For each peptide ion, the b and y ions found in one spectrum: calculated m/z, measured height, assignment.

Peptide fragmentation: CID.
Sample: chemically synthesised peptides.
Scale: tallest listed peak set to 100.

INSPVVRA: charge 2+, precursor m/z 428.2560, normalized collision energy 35
228.13 74 b2
246.16 18 y2
271.18 6 y5(2+)
315.17 62 b3
345.22 6 y3
371.71 15 y7(2+)
383.73 56 b7(2+)
412.22 12 b4
444.29 3 y4
541.35 71 y5
610.36 29 b6
628.38 100 y6
742.42 6 y7
766.46 3 b7

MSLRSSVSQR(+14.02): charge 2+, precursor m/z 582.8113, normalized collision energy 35
189.13 31 y1
219.08 3 b2
295.67 2 y5(2+)
317.19 5 y2
331.67 3 b6(2+)
332.16 3 b3
339.18 3 y6(2+)
381.20 1 b7(2+)
404.23 25 y3
417.23 7 y7(2+)
424.72 7 b8(2+)
473.78 21 y8(2+)
488.26 35 b4
503.29 18 y4
517.29 9 y9(2+)
575.30 26 b5
590.33 21 y5
662.33 10 b6
677.36 100 y6
761.40 38 b7
848.43 25 b8
946.54 3 y8
976.49 85 b9

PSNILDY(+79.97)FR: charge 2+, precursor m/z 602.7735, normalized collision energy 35
185.09 3 b2
299.14 22 b3
322.19 8 y2
412.22 29 b4
510.73 1 y7(2+)
525.30 13 b5
554.25 4 y8(2+)
565.22 36 y3
640.33 21 b6
680.24 46 y4
793.33 100 y5
883.36 2 b7
906.41 15 y6
1020.46 15 y7
1030.43 2 b8
1107.49 7 y8

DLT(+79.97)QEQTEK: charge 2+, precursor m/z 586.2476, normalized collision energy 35
229.12 29 b2
276.16 9 y2
377.20 53 y3
410.13 20 b3
472.19 7 y7(2+)
505.26 41 y4
528.73 84 y8(2+)
538.19 100 b4
634.30 59 y5
667.23 20 b5
762.36 28 y6
795.29 19 b6
896.34 8 b7
943.38 80 y7
1025.38 8 b8

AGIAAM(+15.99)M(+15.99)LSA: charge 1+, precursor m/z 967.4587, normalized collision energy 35
437.21 8 y4
531.26 14 b6
584.24 15 y5
655.28 11 y6
678.29 39 b7
726.32 20 y7
791.38 100 b8
839.40 16 y8
878.41 72 b9
896.42 3 y9

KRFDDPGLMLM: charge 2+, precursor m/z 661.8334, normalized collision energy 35
263.14 10 y2
285.20 12 b2
380.19 2 b6(2+)
394.18 5 y3
465.25 8 b8(2+)
507.27 4 y4
530.77 52 b9(2+)
547.30 63 b4
564.29 5 y5
587.31 100 b10(2+)
597.79 7 y10(2+)
759.38 2 b6
776.37 13 y7
816.40 3 b7
929.48 16 b8
1038.46 1 y9
1060.52 17 b9
1173.61 2 b10
1194.56 2 y10

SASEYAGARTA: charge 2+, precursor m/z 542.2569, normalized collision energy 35
159.08 5 b2
191.10 30 y2
246.11 5 b3
347.20 37 y3
355.19 6 y7(2+)
375.15 13 b4
418.24 19 y4
419.71 2 y8(2+)
447.21 30 b9(2+)
463.22 24 y9(2+)
475.26 100 y5
497.73 68 b10(2+)
498.74 29 y10(2+)
546.30 5 y6
609.25 39 b6
666.27 4 b7
709.36 36 y7
737.31 25 b8
838.41 5 y8
893.41 72 b9
925.44 12 y9

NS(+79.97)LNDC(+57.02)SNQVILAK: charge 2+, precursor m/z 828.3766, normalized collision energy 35
282.05 12 b2
331.23 100 y3
395.13 22 b3
436.76 2 y8(2+)
444.32 86 y4
509.18 24 b4
516.78 15 y9(2+)
543.39 29 y5
574.29 9 y10(2+)
624.20 54 b5
631.31 18 y11(2+)
671.45 25 y6
771.36 55 y13(2+)
784.23 25 b6
785.49 92 y7
871.27 15 b7
872.52 50 y8
985.31 40 b8
1032.55 66 y9
1113.37 9 b9
1147.58 48 y10
1212.44 18 b10
1261.62 50 y11
1325.52 50 b11
1374.70 10 y12
1438.60 22 b12
1509.64 18 b13

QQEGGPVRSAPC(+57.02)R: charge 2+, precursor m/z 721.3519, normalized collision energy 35
432.20 20 y3
503.24 10 y4
528.77 100 y10(2+)
590.27 30 y5
1010.50 10 b10

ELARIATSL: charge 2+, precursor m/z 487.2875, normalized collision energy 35
219.13 21 y2
243.13 7 b2
320.18 17 y3
327.70 6 b6(2+)
366.22 3 y7(2+)
391.22 6 y4
421.74 100 b8(2+)
422.77 50 y8(2+)
470.27 43 b4
504.30 4 y5
583.36 3 b5
654.39 11 b6
660.40 6 y6
731.44 7 y7
755.44 10 b7
842.47 19 b8
844.53 3 y8

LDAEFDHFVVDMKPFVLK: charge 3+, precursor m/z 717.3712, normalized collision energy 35
229.12 10 b2
260.20 8 y2
300.16 10 b3
302.20 4 y5(2+)
359.27 8 y3
366.24 4 y6(2+)
414.68 4 b7(2+)
429.20 10 b4
431.76 18 y7(2+)
488.21 8 b8(2+)
489.28 10 y8(2+)
506.33 8 y4
537.75 10 b9(2+)
538.81 10 y9(2+)
576.27 12 b5
587.28 31 b10(2+)
588.35 22 y10(2+)
603.39 71 y5
644.80 24 b11(2+)
661.88 35 y11(2+)
691.29 33 b6
710.32 8 b12(2+)
730.41 22 y12(2+)
731.48 12 y6
774.36 12 b13(2+)
787.92 22 y13(2+)
822.89 8 b14(2+)
828.35 10 b7
861.46 69 y14(2+)
862.52 39 y7
896.42 12 b15(2+)
925.98 45 y15(2+)
945.96 27 b16(2+)
961.50 100 y16(2+)
975.42 10 b8
977.55 16 y8
1002.50 16 b17(2+)
1019.01 49 y17(2+)
1074.49 16 b9
1076.62 14 y9
1173.56 18 b10
1175.69 10 y10
1288.58 27 b11
1419.62 8 b12

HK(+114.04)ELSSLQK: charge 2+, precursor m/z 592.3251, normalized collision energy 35
275.17 14 y2
281.66 1 y5(2+)
380.20 56 b2
388.26 11 y3
402.73 1 y7(2+)
455.24 8 b7(2+)
475.29 19 y4
509.25 3 b3
519.27 17 b8(2+)
523.80 66 y8(2+)
562.32 34 y5
622.33 20 b4
675.40 35 y6
709.36 16 b5
796.39 17 b6
804.45 100 y7
909.48 44 b7
1037.54 44 b8
1046.58 36 y8

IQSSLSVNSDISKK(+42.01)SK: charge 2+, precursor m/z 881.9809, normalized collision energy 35
329.18 9 b3
404.25 2 y3
416.21 7 b4
467.76 6 y8(2+)
524.79 8 y9(2+)
529.30 8 b5
532.35 11 y4
574.32 1 y10(2+)
616.33 2 b6
617.84 9 y11(2+)
619.38 31 y5
674.38 7 y12(2+)
680.36 11 b13(2+)
715.40 7 b7
717.89 12 y13(2+)
732.46 41 y6
761.41 85 y14(2+)
765.41 5 b14(2+)
808.93 12 b15(2+)
825.44 16 y15(2+)
829.44 11 b8
847.49 19 y7
916.47 3 b9
934.52 30 y8
1031.50 23 b10
1048.56 94 y9
1144.58 4 b11
1147.63 51 y10
1231.62 1 b12
1234.66 100 y11
1347.75 17 y12
1434.78 11 y13
1521.81 36 y14
1529.82 6 b14
1616.85 5 b15

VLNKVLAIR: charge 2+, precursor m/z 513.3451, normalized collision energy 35
175.12 21 y1
213.16 13 b2
228.15 3 b4(2+)
236.67 2 y4(2+)
277.69 1 b5(2+)
286.20 3 y5(2+)
288.20 20 y2
327.20 3 b3
334.23 6 b6(2+)
350.25 5 y6(2+)
359.24 42 y3
407.27 81 y7(2+)
426.29 10 b8(2+)
455.30 100 b4
463.81 44 y8(2+)
472.32 43 y4
554.37 26 b5
571.39 97 y5
667.45 29 b6
699.49 5 y6
738.49 15 b7
813.53 51 y7
851.57 24 b8
926.61 3 y8